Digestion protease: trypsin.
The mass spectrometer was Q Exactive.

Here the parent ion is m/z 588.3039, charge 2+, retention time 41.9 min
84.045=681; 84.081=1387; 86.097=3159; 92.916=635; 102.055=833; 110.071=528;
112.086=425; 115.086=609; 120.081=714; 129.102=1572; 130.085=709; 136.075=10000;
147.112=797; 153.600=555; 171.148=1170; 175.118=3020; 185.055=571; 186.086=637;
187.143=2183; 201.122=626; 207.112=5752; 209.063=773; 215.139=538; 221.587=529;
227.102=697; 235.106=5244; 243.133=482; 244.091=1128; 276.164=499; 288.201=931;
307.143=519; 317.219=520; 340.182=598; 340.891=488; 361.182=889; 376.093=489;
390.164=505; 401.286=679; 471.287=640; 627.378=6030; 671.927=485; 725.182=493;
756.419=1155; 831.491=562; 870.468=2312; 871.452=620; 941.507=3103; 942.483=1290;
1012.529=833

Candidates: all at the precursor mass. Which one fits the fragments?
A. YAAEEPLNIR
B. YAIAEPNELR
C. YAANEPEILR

C

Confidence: secure
Fragment annotation:
84.045: E-H2O immonium
86.097: L/I immonium
102.055: E immonium
112.086: R-NH3 immonium
136.075: Y immonium
175.118: y1
186.086: internal-AN
207.112: a2
215.139: internal-EI-CO
227.102: internal-EP
235.106: b2
243.133: internal-EI
244.091: internal-NE
288.201: y2
340.182: internal-PEI
401.286: y3
627.378: y5
756.419: y6
870.468: y7
941.507: y8
1012.529: y9